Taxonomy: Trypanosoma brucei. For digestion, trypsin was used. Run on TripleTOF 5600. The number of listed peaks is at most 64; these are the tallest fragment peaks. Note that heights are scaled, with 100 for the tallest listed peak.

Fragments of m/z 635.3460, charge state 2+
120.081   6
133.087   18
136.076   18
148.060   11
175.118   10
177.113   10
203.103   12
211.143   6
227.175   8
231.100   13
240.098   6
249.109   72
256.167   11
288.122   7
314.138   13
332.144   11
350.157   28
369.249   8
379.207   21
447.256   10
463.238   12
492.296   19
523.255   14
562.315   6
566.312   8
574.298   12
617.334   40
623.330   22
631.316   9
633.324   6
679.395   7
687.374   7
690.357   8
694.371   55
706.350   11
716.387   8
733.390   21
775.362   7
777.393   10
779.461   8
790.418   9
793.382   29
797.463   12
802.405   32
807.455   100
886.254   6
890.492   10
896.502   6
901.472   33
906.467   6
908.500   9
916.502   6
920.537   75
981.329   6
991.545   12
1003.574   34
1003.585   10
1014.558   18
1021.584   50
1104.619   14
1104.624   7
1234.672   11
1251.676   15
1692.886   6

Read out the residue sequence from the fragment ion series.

The precursor at m/z 635.3460, charge 2+, has a neutral mass of 1268.677 Da.

y series (read from the C-terminus; start 19.018, water plus a proton):
y1 148.060: +129.042 = E
y2 249.109: +101.049 = T
y3 350.157: +101.048 = T
y4 463.238: +113.081 = L/I
Last y ion to whole peptide (MH+): 806.45 = residues not identified by this step

b-ion ladder, read starting at the N-terminus, from a single proton (1.007):
b 379.207: +378.200 = residues not identified by this step
b 492.296: +113.089 = L/I
b 623.330: +131.034 = M
b 694.371: +71.041 = A
b 807.455: +113.084 = L/I
b 920.537: +113.082 = L/I
b 1021.584: +101.047 = T
Last b ion to whole peptide (MH+, less water): 230.09 = a mass that would fit E + T, or M + V

That gives [378.200]LMALLTTE; these steps do not settle the rest. Each L may be isoleucine.

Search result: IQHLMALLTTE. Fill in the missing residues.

- IQH: calculated 378.202, observed 378.200
Its calculated mass is 1268.680 Da, and the precursor gives 1268.677.

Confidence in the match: 0.99
Assignments: 148.060: y1, 249.109: y2, 350.157: y3, 463.238: y4, 379.207: b3, 492.296: b4, 623.330: b5, 694.371: b6, 807.455: b7, 920.537: b8, 1021.584: b9, 231.100: y2-18, 332.144: y3-18, 790.418: b7-17, 1003.574: b9-18, 1104.624: b10-18, 779.461: a7, 203.103: int TT, 227.175: int LL